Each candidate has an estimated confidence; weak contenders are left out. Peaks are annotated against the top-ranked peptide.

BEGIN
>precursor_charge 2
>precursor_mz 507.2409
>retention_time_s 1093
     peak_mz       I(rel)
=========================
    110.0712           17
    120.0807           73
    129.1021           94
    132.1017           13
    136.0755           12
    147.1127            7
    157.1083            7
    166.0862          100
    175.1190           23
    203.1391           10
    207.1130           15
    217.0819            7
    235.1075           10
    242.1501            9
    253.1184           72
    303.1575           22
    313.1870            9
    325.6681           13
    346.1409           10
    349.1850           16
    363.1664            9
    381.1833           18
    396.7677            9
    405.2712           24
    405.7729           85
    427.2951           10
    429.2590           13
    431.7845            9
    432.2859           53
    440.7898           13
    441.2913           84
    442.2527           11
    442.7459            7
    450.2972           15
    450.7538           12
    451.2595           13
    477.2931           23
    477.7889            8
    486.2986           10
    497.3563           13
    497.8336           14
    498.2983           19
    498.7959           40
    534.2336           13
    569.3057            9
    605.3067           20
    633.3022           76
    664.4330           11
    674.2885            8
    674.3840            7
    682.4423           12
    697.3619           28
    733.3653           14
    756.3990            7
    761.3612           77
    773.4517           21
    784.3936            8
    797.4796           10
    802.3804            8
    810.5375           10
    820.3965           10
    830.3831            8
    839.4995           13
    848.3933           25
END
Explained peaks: 166.0862: y1 +F; 253.1184: y2 +S; 534.2336: b4; 633.3022: b5 +V; 761.3612: b6 +Q; 848.3933: b7 +S; 235.1075: y2-H2O; 363.1664: y3-H2O; 569.3057: b5-CH4SO; 697.3619: b6-CH4SO; 784.3936: b7-CH4SO; 830.3831: b7-H2O; 605.3067: a5; 733.3653: a6; 820.3965: a7; 120.0807: imm F
Call: M(+15.99)ERTVQSF 0.60; alternatively PSWYVQSF 0.35
More than one sequence is compatible with the scan.

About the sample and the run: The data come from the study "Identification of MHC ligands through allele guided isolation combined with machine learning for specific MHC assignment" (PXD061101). Sampled organism(s): Homo sapiens. Sample preparation did not include digestion with a protease. Run on Q Exactive, fragmented with HCD.